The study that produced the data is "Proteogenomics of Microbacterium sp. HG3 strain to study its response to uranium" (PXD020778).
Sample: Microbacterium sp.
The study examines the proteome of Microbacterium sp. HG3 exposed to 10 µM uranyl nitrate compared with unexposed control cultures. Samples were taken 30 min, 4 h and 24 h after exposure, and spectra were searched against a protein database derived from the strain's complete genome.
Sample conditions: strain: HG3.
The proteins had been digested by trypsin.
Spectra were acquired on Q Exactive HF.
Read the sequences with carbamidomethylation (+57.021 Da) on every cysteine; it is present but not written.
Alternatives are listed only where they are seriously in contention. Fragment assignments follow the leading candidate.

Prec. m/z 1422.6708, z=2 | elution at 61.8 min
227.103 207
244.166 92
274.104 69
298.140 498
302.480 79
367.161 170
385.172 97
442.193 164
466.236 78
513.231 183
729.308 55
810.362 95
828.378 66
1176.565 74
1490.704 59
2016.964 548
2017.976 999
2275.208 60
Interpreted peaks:
2017.98 → y22 iso1
2016.96 → y22
298.14 → internal APE
442.19 → b5
385.17 → internal PEAS
810.36 → b9-H2O
244.17 → y2
1176.57 → y12
274.10 → b3
828.38 → b9
1490.70 → y16
729.31 → b8
Suggested sequence: SDAAPEASVPAEASATAAASATAETTEAAPK
Conf.: 60%